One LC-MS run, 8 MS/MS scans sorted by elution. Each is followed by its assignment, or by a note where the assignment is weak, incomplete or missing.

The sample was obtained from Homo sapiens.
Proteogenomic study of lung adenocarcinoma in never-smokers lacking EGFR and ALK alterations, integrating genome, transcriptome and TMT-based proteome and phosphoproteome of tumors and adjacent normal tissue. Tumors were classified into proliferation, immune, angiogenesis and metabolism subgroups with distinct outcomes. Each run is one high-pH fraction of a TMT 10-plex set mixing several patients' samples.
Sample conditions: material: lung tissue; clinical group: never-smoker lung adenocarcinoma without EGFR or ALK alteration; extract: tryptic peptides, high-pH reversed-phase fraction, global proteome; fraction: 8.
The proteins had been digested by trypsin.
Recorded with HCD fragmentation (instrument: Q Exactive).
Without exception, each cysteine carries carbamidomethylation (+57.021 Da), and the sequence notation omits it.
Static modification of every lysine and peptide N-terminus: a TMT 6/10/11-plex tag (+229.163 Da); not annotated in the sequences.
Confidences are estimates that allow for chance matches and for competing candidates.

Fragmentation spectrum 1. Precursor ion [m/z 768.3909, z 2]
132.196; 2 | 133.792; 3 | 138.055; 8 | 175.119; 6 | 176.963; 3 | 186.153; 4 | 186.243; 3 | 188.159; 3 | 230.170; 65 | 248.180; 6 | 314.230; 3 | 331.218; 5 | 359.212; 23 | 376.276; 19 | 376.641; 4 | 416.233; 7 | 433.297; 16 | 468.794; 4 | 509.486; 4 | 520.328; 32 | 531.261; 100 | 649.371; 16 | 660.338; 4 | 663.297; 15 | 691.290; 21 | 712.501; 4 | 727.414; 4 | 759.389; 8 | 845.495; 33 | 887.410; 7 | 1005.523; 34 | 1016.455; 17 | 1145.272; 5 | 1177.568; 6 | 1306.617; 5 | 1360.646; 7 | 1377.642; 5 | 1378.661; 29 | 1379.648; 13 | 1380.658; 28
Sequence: EGDCPVQ[Deamidated]SGK, confident
Mods: deamidation on Q7
Molecular formula: C58[13C]8H108N14[15N]2O23S
Theoretical neutral mass: 1534.7703 Da
Mass error: -2.0 ppm
Matched intensity: 73%
Backbone bonds with an ion: 8 of 9
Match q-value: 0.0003
Source protein: Kininogen-1 (KNG1, P01042)
Order not shown by the fragments: P5-V6
Matched peaks: 376.28 -> y1+, 433.30 -> y2+, 520.33 -> y3+, 649.37 -> y4+, 845.50 -> y6+, 1005.52 -> y7+, 1177.57 -> y9+, 359.21 -> b1+, 416.23 -> b2+, 531.26 -> b3+, 691.29 -> b4+, 887.41 -> b6+, 1016.46 -> b7+, 331.22 -> a1+, 663.30 -> a4+, 759.39 -> p-H2O++, 230.17 -> cleaved tag

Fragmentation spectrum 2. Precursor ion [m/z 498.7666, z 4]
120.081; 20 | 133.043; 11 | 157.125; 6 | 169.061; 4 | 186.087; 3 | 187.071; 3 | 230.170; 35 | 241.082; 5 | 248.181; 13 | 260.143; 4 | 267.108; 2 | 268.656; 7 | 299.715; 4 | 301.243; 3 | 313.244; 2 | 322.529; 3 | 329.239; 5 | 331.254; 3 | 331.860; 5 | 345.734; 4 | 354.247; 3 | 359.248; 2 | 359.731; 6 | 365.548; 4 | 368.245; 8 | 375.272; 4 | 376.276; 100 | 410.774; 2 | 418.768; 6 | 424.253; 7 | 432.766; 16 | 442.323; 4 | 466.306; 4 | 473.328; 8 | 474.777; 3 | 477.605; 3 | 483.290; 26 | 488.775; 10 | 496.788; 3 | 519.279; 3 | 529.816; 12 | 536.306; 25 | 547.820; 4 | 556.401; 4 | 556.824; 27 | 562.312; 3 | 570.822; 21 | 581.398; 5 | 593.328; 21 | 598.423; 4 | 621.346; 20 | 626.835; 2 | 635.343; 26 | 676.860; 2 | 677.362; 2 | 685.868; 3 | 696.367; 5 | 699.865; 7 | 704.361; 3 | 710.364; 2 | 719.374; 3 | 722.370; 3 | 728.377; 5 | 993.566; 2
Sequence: VLRHEEFEEGCK via the M+1 peak, confident
Mods: only the fixed ones
Molecular formula: C81[13C]8H141N21[15N]2O26S
Theoretical neutral mass: 1990.0348 Da
Matched intensity: 67%
Backbone bonds with an ion: 11 of 11
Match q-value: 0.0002
Order not shown by the fragments: none
Matched peaks: 376.28 -> y1+, 536.31 -> y2+, 268.66 -> y2++, 593.33 -> y3+, 722.37 -> y4+, 329.24 -> b1+, 442.32 -> b2+, 598.42 -> b3+, 299.72 -> b3++, 368.25 -> b4++, 432.77 -> b5++, 993.57 -> b6+, 331.86 -> b6+++, 570.82 -> b7++, 635.34 -> b8++, 699.87 -> b9++, 728.38 -> b10++, 359.25 -> y1-NH3+, 519.28 -> y2-NH3+, 260.14 -> y2-NH3++, 704.36 -> y4-H2O+, 581.40 -> b3-NH3+, 359.73 -> b4-NH3++, 424.25 -> b5-NH3++, 488.78 -> b6-NH3++, 562.31 -> b7-NH3++, 626.84 -> b8-NH3++, 719.37 -> b10-H2O++, 301.24 -> a1+, 169.06 -> int EG-H2O, 187.07 -> int EG, 267.11 -> int HE, 120.08 -> Imm-F, 133.04 -> Imm-C(cam), 230.17 -> cleaved tag

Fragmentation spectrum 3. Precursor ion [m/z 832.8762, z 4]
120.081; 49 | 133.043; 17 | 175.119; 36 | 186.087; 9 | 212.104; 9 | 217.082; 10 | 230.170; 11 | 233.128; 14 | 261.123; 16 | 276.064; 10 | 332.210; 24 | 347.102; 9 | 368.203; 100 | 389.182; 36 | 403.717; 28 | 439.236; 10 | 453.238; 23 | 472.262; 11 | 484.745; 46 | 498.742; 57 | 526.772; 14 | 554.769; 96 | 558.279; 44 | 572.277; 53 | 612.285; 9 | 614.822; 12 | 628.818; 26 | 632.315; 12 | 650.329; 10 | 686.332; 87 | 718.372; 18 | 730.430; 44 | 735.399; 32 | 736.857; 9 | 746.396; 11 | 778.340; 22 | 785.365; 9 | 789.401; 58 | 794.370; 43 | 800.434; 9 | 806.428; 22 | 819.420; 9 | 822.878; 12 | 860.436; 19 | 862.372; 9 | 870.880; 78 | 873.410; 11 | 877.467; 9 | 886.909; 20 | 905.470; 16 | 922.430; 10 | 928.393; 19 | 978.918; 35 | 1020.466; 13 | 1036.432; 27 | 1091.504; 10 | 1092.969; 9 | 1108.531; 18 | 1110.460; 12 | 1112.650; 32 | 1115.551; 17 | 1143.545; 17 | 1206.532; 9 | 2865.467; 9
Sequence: RFSDTCFLDTDGQATCDACAPGYTGRR via the M+1 peak, confident
Mods: only the fixed ones
Molecular formula: C134[13C]4H212N41[15N]O48S3
Theoretical neutral mass: 3326.4706 Da
Matched intensity: 78%
Backbone bonds with an ion: 15 of 26
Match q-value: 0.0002
Source protein: Basement membrane-specific heparan sulfate proteoglycan core protein (HSPG2, P98160)
Order not shown by the fragments: R1-D4, T5-C6, T15-C16, A18-C19, P21-R26
Matched peaks: 175.12 -> y1+, 806.43 -> y7+, 403.72 -> y7++, 877.47 -> y8+, 439.24 -> y8++, 1108.53 -> y10+, 554.77 -> y10++, 612.29 -> y11++, 778.34 -> y14++, 870.88 -> y16++, 928.39 -> y17++, 978.92 -> y18++, 1036.43 -> y19++, 1092.97 -> y20++, 735.40 -> b4+, 368.20 -> b4++, 498.74 -> b6++, 1143.55 -> b7+, 572.28 -> b7++, 628.82 -> b8++, 686.33 -> b9++, 736.86 -> b10++, 794.37 -> b11++, 822.88 -> b12++, 886.91 -> b13++, 922.43 -> b14++, 472.26 -> y4-NH3+, 789.40 -> y7-NH3+, 860.44 -> y8-NH3+, 1020.47 -> y9-NH3+, 1091.50 -> y10-NH3+, 1206.53 -> y11-NH3+, 862.37 -> y16-NH3++, 718.37 -> b4-NH3+, 819.42 -> b5-NH3+, 785.37 -> b11-H2O++, 1115.55 -> a7+, 186.09 -> int GQ, 217.08 -> int DT, 276.06 -> int CD, 347.10 -> int CDA, 389.18 -> int APGY, 632.32 -> int PGYTGR, 120.08 -> Imm-F, 133.04 -> Imm-C(cam), 230.17 -> cleaved tag

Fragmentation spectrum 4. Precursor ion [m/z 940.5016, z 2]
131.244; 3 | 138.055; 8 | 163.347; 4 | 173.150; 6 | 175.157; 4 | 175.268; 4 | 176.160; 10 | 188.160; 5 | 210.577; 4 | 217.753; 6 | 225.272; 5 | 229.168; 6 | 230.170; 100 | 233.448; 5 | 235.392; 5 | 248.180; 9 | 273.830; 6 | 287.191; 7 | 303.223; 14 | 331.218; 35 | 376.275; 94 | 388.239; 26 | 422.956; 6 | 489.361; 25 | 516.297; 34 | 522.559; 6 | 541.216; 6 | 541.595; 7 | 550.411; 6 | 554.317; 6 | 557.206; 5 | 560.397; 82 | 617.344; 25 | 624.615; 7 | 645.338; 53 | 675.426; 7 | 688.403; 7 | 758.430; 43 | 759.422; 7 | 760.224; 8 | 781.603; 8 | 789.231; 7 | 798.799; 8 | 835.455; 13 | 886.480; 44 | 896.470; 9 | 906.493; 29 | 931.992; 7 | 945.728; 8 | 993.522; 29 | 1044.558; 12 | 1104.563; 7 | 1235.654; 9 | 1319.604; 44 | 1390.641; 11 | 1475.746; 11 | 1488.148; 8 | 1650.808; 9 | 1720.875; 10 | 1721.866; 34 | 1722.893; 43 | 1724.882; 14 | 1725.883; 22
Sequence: TGQELQSACDALK via the M+1 peak, confident
Mods: only the fixed ones
Molecular formula: C73[13C]8H137N19[15N]2O27S
Theoretical neutral mass: 1877.9923 Da
Matched intensity: 66%
Backbone bonds with an ion: 12 of 12
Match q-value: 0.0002
Source protein: Golgin subfamily B member 1 (GOLGB1, Q14789)
Order not shown by the fragments: none
Matched peaks: 376.28 -> y1+, 489.36 -> y2+, 560.40 -> y3+, 675.43 -> y4+, 835.46 -> y5+, 906.49 -> y6+, 993.52 -> y7+, 331.22 -> b1+, 388.24 -> b2+, 516.30 -> b3+, 645.34 -> b4+, 758.43 -> b5+, 886.48 -> b6+, 1044.56 -> b8+, 1319.60 -> b10+, 1390.64 -> b11+, 1104.56 -> y8-NH3+, 303.22 -> a1+, 617.34 -> a4+, 230.17 -> cleaved tag

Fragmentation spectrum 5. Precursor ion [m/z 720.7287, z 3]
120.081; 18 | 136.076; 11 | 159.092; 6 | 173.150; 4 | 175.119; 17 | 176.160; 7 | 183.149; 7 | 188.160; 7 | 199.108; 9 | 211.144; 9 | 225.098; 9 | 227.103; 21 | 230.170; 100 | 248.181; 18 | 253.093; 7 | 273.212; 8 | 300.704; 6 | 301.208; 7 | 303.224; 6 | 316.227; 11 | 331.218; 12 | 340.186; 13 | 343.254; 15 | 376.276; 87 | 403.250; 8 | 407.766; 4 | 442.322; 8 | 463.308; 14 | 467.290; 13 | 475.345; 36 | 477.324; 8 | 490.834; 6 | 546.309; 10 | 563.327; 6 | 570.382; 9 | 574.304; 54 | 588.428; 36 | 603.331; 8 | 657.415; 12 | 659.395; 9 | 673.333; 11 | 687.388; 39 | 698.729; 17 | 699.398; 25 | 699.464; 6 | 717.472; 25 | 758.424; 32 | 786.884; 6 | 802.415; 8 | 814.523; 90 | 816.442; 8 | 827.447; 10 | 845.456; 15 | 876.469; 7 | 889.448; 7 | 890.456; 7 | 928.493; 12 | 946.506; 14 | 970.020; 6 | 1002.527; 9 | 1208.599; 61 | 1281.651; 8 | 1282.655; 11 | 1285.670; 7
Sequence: ETGGILRSLEDALAEAQR via the M+2 peak, possible
Matched peaks: 175.12 -> y1+, 574.30 -> b4+, 687.39 -> b5+, 331.22 -> a1+, 546.31 -> a4+, 659.40 -> a5+, 230.17 -> cleaved tag

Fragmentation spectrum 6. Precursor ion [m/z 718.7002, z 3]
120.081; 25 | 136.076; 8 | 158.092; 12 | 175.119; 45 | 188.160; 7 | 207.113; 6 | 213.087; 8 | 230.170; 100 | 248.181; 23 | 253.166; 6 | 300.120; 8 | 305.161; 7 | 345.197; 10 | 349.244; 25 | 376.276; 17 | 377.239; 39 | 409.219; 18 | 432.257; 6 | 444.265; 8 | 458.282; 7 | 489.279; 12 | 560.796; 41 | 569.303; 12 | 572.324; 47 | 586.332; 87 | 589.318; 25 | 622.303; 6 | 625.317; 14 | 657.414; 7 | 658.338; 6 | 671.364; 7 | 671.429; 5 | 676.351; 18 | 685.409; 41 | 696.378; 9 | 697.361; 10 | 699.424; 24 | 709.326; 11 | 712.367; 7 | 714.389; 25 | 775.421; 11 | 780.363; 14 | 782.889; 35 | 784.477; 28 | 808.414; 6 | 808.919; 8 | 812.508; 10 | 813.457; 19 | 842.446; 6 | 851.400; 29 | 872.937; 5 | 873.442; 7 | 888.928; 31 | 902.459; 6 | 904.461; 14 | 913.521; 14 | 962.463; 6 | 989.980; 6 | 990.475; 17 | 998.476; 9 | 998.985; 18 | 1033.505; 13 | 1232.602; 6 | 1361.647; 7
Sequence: FPDSVEELRAAGNESFR via the M+1 peak, confident
Mods: only the fixed ones
Molecular formula: C91[13C]4H146N25[15N]O31
Theoretical neutral mass: 2152.0752 Da
Matched intensity: 55%
Backbone bonds with an ion: 12 of 16
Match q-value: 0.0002
Source protein: Mitochondrial import receptor subunit TOM34 (TOMM34, Q15785)
Order not shown by the fragments: P2-D3, L8-R9, G12-N13, S15-F16
Matched peaks: 175.12 -> y1+, 409.22 -> y3+, 709.33 -> y6+, 780.36 -> y7+, 851.40 -> y8+, 560.80 -> y10++, 625.32 -> y11++, 782.89 -> y14++, 888.93 -> y16++, 377.24 -> b1+, 589.32 -> b3+, 676.35 -> b4+, 775.42 -> b5+, 904.46 -> b6+, 1033.51 -> b7+, 808.41 -> b13++, 872.94 -> b14++, 989.98 -> b16++, 158.09 -> y1-NH3+, 305.16 -> y2-NH3+, 990.48 -> y9-NH3+, 1232.60 -> y11-NH3+, 1361.65 -> y12-NH3+, 658.34 -> b4-H2O+, 349.24 -> a1+, 712.37 -> p-H2O+++, 213.09 -> int PD, 300.12 -> int PDS, 120.08 -> Imm-F, 230.17 -> cleaved tag, 808.92 -> b13++ isotope, 873.44 -> b14++ isotope

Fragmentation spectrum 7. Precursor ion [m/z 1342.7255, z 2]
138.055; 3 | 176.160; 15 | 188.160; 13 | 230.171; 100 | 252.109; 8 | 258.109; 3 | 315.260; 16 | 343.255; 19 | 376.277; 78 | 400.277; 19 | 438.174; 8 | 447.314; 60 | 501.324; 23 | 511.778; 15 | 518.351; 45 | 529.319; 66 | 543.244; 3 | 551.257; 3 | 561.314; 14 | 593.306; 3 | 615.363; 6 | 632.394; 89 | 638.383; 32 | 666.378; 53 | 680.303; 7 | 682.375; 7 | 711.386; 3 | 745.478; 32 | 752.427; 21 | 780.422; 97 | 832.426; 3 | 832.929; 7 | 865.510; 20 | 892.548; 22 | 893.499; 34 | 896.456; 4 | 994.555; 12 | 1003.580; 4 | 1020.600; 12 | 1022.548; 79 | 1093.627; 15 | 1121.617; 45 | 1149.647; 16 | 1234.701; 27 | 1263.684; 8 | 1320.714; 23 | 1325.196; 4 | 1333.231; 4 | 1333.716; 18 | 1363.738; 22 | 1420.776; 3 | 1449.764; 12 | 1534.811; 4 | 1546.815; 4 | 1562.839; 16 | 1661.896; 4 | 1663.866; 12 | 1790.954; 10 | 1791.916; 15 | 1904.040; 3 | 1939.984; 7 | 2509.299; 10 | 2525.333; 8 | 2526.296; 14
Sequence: LGEHNIEVLEGNEQFINAAK via the M+1 peak, confident
Mods: only the fixed ones
Molecular formula: C113[13C]8H193N29[15N]2O37
Theoretical neutral mass: 2682.4383 Da
Matched intensity: 91%
Backbone bonds with an ion: 19 of 19
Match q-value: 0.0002
Order not shown by the fragments: none
Matched peaks: 376.28 -> y1+, 447.31 -> y2+, 518.35 -> y3+, 632.39 -> y4+, 745.48 -> y5+, 892.55 -> y6+, 1020.60 -> y7+, 1149.65 -> y8+, 1263.68 -> y9+, 1320.71 -> y10+, 1449.76 -> y11+, 1562.84 -> y12+, 1661.90 -> y13+, 1790.95 -> y14+, 1904.04 -> y15+, 343.26 -> b1+, 400.28 -> b2+, 529.32 -> b3+, 666.38 -> b4+, 780.42 -> b5+, 893.50 -> b6+, 1022.55 -> b7+, 1121.62 -> b8+, 1234.70 -> b9+, 1363.74 -> b10+, 682.38 -> b10++, 1420.78 -> b11+, 1534.81 -> b12+, 1663.87 -> b13+, 832.43 -> b13++, 1791.92 -> b14+, 896.46 -> b14++, 615.36 -> y4-NH3+, 1003.58 -> y7-NH3+, 315.26 -> a1+, 501.32 -> a3+, 638.38 -> a4+, 752.43 -> a5+, 865.51 -> a6+, 994.56 -> a7+, 1093.63 -> a8+, 1333.23 -> p-H2O++, 1333.72 -> p-NH3++, 252.11 -> int HN, 258.11 -> int EQ, 438.17 -> int GEHN, 230.17 -> cleaved tag, 832.93 -> b13++ isotope

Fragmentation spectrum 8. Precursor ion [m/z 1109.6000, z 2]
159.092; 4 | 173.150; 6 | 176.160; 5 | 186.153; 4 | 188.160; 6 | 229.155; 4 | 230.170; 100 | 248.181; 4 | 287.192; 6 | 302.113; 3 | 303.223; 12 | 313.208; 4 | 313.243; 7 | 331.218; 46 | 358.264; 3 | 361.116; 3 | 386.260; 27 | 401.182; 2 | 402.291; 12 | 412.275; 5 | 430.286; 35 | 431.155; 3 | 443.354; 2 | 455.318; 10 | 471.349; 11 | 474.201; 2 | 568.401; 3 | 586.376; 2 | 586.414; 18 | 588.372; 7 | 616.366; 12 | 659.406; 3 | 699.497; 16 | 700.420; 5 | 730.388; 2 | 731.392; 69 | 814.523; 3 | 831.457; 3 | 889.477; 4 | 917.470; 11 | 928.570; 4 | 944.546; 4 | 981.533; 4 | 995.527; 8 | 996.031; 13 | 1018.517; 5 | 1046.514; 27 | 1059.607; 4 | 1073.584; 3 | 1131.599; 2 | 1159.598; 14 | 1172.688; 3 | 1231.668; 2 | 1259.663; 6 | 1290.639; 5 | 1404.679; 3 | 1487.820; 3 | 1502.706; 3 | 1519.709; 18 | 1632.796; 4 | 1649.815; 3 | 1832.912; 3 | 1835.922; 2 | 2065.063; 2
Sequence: TVWDWELMNDIKPI, confident
Mods: only the fixed ones
Molecular formula: C98[13C]8H162N20[15N]2O27S
Theoretical neutral mass: 2217.1910 Da
Mass error: -2.5 ppm
Matched intensity: 82%
Backbone bonds with an ion: 12 of 13
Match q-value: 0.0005
Source protein: Endoplasmin (HSP90B1, P14625)
Peptide ends: one end was not made by the enzyme
Order not shown by the fragments: P13-I14
Matched peaks: 229.16 -> y2+, 586.41 -> y3+, 699.50 -> y4+, 814.52 -> y5+, 928.57 -> y6+, 1059.61 -> y7+, 1172.69 -> y8+, 1487.82 -> y10+, 331.22 -> b1+, 430.29 -> b2+, 616.37 -> b3+, 731.39 -> b4+, 917.47 -> b5+, 1046.51 -> b6+, 1159.60 -> b7+, 1290.64 -> b8+, 1404.68 -> b9+, 1519.71 -> b10+, 1632.80 -> b11+, 995.53 -> b12++, 568.40 -> y3-H2O+, 412.28 -> b2-H2O+, 303.22 -> a1+, 402.29 -> a2+, 588.37 -> a3+, 889.48 -> a5+, 1018.52 -> a6+, 1131.60 -> a7+, 302.11 -> int WD, 361.12 -> int MND, 401.18 -> int VWD, 431.16 -> int DWE, 443.35 -> int IK-CO, 455.32 -> int KP, 471.35 -> int IK, 474.20 -> int LMND, 586.38 -> int DIK, 700.42 -> int NDIK, 159.09 -> Imm-W, 230.17 -> cleaved tag, 996.03 -> b12++ isotope